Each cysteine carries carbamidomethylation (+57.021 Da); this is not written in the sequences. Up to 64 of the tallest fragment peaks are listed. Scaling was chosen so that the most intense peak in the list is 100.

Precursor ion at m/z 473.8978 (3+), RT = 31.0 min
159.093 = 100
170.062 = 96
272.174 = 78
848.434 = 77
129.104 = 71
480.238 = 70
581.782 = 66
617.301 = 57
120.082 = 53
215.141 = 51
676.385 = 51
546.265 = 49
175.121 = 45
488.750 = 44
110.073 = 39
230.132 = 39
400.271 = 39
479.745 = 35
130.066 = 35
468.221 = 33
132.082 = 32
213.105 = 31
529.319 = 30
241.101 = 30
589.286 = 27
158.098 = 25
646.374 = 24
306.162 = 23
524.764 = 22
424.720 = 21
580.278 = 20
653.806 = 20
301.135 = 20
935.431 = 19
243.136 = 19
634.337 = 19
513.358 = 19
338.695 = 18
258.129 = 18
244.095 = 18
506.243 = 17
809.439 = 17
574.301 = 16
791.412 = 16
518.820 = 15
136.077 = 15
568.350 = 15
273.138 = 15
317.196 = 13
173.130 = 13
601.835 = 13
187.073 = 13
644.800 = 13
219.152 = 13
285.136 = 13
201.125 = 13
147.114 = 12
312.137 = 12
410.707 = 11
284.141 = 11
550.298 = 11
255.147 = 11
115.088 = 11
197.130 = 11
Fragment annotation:
175.12: y1 +R
272.17: y2 +P
400.27: y3 +K
529.32: y4 +E
676.39: y5 +F
338.70: y5(2+)
791.41: y6 +D
848.43: y7 +G
424.72: y7(2+)
488.75: y8(2+) +Q
546.27: y9(2+) +D
581.78: y10(2+) +A
617.30: y11(2+) +A
258.13: b2 +WA
255.15: y2-NH3
479.75: y8-H2O(2+)
480.24: y8-NH3(2+)
230.13: a2
468.22: precursor-NH3(3+)
187.07: AD internal
244.10: DQ internal
120.08: F immonium
159.09: W immonium
Putative peptide: WAADQGDFEKPR - 99%
Elemental formula: C63H90N18O20
Calculated monoisotopic mass: 1418.6579 Da
Mass error: +9.6 ppm
Bonds covered: 11 of 11
Species: Homo sapiens
Measured neutral mass: 1418.672 Da
Stretches of unproven order: none

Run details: The biological material was derived from Homo sapiens. Ions fragmented via HCD.